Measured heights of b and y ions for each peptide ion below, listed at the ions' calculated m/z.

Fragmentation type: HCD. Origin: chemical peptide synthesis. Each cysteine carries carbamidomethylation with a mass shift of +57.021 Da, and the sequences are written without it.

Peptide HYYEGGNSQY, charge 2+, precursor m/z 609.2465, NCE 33
peak 182.081 1000 y_1+
peak 301.130 990 b_2+
peak 310.140 110 y_2+
peak 454.680 410 b_8++
peak 464.193 330 b_3+
peak 593.235 650 b_4+
peak 650.257 320 b_5+
peak 707.278 900 b_6+
peak 821.321 860 b_7+
peak 908.353 380 b_8+
peak 1036.412 140 b_9+

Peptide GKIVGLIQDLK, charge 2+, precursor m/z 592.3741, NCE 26
peak 147.113 380 y_1+
peak 186.124 1000 b_2+
peak 299.208 450 b_3+
peak 398.276 20 b_4+
peak 443.274 70 y_8++
peak 455.298 20 b_5+
peak 499.816 610 y_9++
peak 519.321 130 b_10++
peak 563.863 250 y_10++
peak 568.382 460 b_6+
peak 616.366 930 y_5+
peak 885.540 900 y_8+
peak 998.624 960 y_9+
peak 1037.635 300 b_10+

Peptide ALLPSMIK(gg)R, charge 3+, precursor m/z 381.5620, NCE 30
peak 175.119 140 y_1+
peak 185.128 460 b_2+
peak 298.213 50 b_3+
peak 374.710 10 y_5++
peak 417.257 230 y_2+
peak 423.237 710 y_6++
peak 479.779 20 y_7++
peak 530.341 280 y_3+
peak 661.381 400 y_4+
peak 748.413 1000 y_5+
peak 845.466 190 y_6+

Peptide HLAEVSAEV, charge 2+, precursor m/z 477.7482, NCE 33
peak 118.086 1000 y_1+
peak 226.119 42 b_4++
peak 247.129 97 y_2+
peak 251.150 1000 b_2+
peak 319.169 56 b_6++
peak 322.187 222 b_3+
peak 451.230 819 b_4+
peak 550.298 597 b_5+
peak 637.330 500 b_6+
peak 708.367 528 b_7+
peak 837.410 306 b_8+

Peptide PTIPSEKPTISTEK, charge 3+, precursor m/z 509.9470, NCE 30
peak 147.113 70 y_1+
peak 199.108 280 b_2+
peak 276.155 20 y_2+
peak 312.192 70 b_3+
peak 377.203 30 y_3+
peak 388.213 180 y_7++
peak 452.261 30 y_8++
peak 464.235 70 y_4+
peak 496.277 10 b_5+
peak 560.298 80 y_10++
peak 577.319 50 y_5+
peak 608.825 1000 y_11++
peak 625.319 30 b_6+
peak 665.367 160 y_12++
peak 678.367 70 y_6+
peak 715.891 60 y_13++
peak 753.414 30 b_7+
peak 775.420 420 y_7+
peak 903.515 30 y_8+
peak 1032.557 30 y_9+
peak 1119.589 40 y_10+
peak 1216.642 50 y_11+

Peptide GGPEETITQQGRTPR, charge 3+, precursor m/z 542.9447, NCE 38
peak 115.050 20 b_2+
peak 175.119 100 y_1+
peak 212.103 90 b_3+
peak 272.172 110 y_2+
peak 293.675 20 y_5++
peak 341.146 50 b_4+
peak 357.704 10 y_6++
peak 373.219 70 y_3+
peak 421.733 70 y_7++
peak 472.257 270 y_8++
peak 528.799 300 y_9++
peak 579.323 760 y_10++
peak 586.342 10 y_5+
peak 643.844 1000 y_11++
peak 708.365 860 y_12++
peak 714.401 30 y_6+
peak 756.892 70 y_13++
peak 943.507 30 y_8+

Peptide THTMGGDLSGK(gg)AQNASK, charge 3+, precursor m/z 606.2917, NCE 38
peak 147.113 170 y_1+
peak 234.145 270 y_2+
peak 239.114 1000 b_2+
peak 305.182 140 y_3+
peak 340.162 300 b_3+
peak 350.640 20 b_7++
peak 419.225 240 y_4+
peak 430.733 100 y_7++
peak 459.244 30 y_8++
peak 471.202 50 b_4+
peak 502.760 40 y_9++
peak 528.224 40 b_5+
peak 547.283 210 y_5+
peak 585.245 60 b_6+
peak 616.815 30 y_11++
peak 618.321 750 y_6+
peak 700.272 480 b_7+
peak 813.356 100 b_8+
peak 858.410 10 y_16++
peak 860.458 100 y_7+
peak 917.480 190 y_8+
peak 957.409 40 b_10+
peak 1004.512 190 y_9+
peak 1117.596 30 y_10+
peak 1232.623 20 y_11+
peak 1289.644 10 y_12+
peak 1346.666 30 y_13+